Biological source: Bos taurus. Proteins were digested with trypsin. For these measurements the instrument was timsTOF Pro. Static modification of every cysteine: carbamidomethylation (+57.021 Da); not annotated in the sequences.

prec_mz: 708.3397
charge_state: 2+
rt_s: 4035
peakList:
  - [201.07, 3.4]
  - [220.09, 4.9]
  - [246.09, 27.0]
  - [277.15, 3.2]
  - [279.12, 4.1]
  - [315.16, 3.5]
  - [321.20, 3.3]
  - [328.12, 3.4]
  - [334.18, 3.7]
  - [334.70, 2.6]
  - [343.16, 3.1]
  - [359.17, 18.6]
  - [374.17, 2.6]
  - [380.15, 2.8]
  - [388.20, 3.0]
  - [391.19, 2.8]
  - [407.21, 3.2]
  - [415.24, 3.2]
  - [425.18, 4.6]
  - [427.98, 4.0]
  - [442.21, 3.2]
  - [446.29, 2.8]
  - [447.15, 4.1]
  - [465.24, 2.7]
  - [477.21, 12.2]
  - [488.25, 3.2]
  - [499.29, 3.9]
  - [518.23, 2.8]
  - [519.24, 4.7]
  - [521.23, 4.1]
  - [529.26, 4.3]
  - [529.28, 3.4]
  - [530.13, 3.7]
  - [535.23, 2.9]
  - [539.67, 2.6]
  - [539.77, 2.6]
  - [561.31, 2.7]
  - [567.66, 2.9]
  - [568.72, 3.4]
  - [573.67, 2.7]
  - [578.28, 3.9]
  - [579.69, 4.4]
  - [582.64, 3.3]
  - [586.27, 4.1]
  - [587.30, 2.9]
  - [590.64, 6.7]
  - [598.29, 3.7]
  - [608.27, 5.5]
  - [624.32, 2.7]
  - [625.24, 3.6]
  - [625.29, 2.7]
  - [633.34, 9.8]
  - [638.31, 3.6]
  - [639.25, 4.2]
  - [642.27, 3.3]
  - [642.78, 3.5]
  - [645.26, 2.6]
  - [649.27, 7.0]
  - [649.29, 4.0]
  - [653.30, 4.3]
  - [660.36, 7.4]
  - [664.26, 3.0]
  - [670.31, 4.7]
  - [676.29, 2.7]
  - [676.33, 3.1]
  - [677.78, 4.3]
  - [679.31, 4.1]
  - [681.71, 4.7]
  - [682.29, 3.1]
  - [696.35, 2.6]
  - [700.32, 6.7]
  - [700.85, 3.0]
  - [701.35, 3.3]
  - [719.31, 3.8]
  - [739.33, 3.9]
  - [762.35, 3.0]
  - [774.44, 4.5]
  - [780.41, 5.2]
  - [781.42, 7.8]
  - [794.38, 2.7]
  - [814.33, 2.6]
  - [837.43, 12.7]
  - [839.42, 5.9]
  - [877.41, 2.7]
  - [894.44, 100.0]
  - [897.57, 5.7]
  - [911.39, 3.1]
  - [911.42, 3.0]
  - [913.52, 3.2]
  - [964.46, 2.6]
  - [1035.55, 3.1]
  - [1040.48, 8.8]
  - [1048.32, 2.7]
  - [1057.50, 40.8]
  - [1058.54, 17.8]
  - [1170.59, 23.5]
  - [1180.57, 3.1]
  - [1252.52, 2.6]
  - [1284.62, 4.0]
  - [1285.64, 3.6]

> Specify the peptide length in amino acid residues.
Its length is 12 residues.

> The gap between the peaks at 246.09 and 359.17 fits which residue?
It works out to 113.08, which fits leucine or isoleucine (L/I) (residue mass 113.08).

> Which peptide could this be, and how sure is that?
#1 MNIYGGFQQMVK: 0.99

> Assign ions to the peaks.
y5 633.34, y6 +F 780.41, y7 +G 837.43, y8 +G 894.44, y9 +Y 1057.50, y9(2+) 529.26, y10 +I 1170.59, y11 +N 1284.62, b2 +MN 246.09, b3 +I 359.17, b8 911.39, y4-NH3 488.25, y8-NH3 877.41, y9-NH3 1040.48, b11-NH3 1252.52, int IY 277.15, int NIY 391.19, int YGGF 425.18